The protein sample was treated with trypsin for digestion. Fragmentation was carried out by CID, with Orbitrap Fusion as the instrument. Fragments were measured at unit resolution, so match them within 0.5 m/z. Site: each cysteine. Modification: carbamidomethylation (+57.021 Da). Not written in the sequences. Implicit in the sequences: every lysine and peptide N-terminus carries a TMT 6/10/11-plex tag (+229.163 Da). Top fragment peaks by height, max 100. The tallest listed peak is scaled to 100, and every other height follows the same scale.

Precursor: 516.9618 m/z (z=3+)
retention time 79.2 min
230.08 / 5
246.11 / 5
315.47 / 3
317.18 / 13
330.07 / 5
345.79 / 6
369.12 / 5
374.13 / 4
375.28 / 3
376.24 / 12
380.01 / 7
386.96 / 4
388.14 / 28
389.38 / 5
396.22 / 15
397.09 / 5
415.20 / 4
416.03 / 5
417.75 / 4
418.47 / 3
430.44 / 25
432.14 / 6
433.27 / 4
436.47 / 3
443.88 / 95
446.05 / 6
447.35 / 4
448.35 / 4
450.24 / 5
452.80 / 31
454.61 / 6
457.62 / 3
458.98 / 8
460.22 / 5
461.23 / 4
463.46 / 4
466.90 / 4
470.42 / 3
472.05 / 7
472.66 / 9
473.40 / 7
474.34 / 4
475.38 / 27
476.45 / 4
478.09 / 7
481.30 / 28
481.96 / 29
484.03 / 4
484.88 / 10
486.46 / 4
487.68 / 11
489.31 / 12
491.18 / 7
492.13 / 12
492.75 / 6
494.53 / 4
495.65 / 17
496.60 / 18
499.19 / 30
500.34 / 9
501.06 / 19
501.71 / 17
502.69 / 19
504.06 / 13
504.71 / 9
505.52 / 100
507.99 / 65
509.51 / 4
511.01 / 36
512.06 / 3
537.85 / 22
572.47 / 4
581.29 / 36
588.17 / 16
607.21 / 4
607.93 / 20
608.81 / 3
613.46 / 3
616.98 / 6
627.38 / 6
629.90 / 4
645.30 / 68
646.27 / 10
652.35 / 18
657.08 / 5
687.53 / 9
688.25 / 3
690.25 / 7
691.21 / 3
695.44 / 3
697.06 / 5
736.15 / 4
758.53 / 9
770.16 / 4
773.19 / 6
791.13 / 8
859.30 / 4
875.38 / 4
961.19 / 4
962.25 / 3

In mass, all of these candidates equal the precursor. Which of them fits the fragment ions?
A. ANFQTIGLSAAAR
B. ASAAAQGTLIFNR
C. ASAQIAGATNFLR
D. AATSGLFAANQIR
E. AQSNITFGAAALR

Choice A (ANFQTIGLSAAAR).

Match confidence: 99%
Assignments: y2 at 246.11 | y3 at 317.18 | y4 at 388.14 | y6 at 588.17 | y7 at 645.30 | y8 at 758.53 | y9++ at 430.44 | b2 at 415.20 | b4 at 690.25 | b6++ at 452.80 | b7++ at 481.30 | b8++ at 537.85 | b9++ at 581.29 | b11++ at 652.35 | b6-H2O++ at 443.88 | b10-H2O++ at 607.93 | precursor-H2O+++ at 511.01 | y7 iso1 at 646.27 | b4 iso1 at 691.21